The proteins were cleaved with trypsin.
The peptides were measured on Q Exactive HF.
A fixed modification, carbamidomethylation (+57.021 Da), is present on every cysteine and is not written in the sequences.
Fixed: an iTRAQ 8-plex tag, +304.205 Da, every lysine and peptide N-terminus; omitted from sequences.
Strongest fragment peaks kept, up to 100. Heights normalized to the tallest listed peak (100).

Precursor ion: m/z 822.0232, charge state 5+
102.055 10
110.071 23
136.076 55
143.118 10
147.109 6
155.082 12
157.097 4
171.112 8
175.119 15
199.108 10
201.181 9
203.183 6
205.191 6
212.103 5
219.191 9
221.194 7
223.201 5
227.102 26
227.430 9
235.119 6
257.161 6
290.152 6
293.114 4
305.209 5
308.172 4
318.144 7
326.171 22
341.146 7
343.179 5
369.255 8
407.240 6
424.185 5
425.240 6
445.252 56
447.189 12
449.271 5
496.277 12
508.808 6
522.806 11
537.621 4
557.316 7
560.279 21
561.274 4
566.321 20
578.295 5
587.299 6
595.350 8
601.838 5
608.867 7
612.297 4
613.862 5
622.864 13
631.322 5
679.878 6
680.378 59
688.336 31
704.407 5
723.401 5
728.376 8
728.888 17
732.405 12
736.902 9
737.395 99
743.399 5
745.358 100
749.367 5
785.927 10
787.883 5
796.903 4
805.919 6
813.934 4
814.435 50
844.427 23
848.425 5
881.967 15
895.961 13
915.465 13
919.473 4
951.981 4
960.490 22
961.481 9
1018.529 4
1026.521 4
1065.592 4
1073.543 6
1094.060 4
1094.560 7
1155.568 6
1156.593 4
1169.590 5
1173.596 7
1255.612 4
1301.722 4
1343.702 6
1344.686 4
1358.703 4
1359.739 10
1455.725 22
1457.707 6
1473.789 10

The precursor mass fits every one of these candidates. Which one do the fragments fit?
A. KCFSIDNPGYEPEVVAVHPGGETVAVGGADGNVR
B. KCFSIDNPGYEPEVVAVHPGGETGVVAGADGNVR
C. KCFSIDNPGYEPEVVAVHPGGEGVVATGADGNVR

Answer: A
The counts of b and y ions that match are 26 for A, 23 for B and 23 for C.

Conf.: very strong
Labelled peaks:
175.119  y1
445.252  y4
560.279  y5
631.322  y6
688.336  y7
745.358  y8
844.427  y9
915.465  y10
1455.725  y16
728.376  y16 2+
796.903  y17 2+
1094.060  y23 2+
369.255  b1 2+
449.271  b2 2+
522.806  b3 2+
566.321  b4 2+
622.864  b5 2+
1359.739  b6
680.378  b6 2+
1473.789  b7
737.395  b7 2+
785.927  b8 2+
814.435  b9 2+
895.961  b10 2+
960.490  b11 2+
1073.543  b13 2+
257.161  y2-NH3
787.883  y17-H2O 2+
557.316  b4-H2O 2+
613.862  b5-H2O 2+
728.888  b7-NH3 2+
805.919  b9-NH3 2+
951.981  b11-NH3 2+
143.118  internal VA-CO
155.082  internal PG
157.097  internal VG
171.112  internal VA
199.108  internal EP-CO
212.103  internal NP
227.102  internal EP
235.119  internal HP
293.114  internal YE
308.172  internal AVH
318.144  internal PGY
326.171  internal PEV
341.146  internal PGGE
407.240  internal VAVH
425.240  internal PEVV
447.189  internal PGYE
496.277  internal PEVVA
102.055  immonium E
110.071  immonium H
136.076  immonium Y
1094.560  y23 2+ M+1